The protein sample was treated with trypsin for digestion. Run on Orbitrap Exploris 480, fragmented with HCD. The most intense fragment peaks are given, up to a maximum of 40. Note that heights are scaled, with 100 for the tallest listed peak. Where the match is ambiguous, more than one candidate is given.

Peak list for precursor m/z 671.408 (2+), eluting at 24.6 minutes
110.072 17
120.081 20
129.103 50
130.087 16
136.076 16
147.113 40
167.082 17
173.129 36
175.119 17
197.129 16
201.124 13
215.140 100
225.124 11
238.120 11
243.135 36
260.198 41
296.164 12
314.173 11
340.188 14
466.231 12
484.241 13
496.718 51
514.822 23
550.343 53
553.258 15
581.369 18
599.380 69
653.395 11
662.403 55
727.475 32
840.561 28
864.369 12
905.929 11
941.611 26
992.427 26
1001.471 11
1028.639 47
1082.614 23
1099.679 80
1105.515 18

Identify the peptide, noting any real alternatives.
{"EIASTLKPLEIK": 0.99}

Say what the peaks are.
  147.113 y1
  260.198 y2
  599.380 y5
  727.475 y6
  840.561 y7
  941.611 y8
  1028.639 y9
  514.822 y9 2+
  1099.679 y10
  550.343 y10 2+
  243.135 b2
  314.173 b3
  1082.614 b10
  129.103 y1-H2O
  130.087 y1-NH3
  581.369 y5-H2O
  225.124 b2-H2O
  296.164 b3-H2O
  484.241 b5-H2O
  215.140 a2
  662.403 prec-H2O 2+
  340.188 internal PLE

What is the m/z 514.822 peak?
At m/z 514.822 the ion is y9 2+, which denotes the last 9 residues (STLKPLEIK), charge 2+.

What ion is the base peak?
The ion at m/z 215.140 is a2, corresponding to the first 2 residues (EI), charge 1+, minus CO.

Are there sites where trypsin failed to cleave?
Missed sites: 0.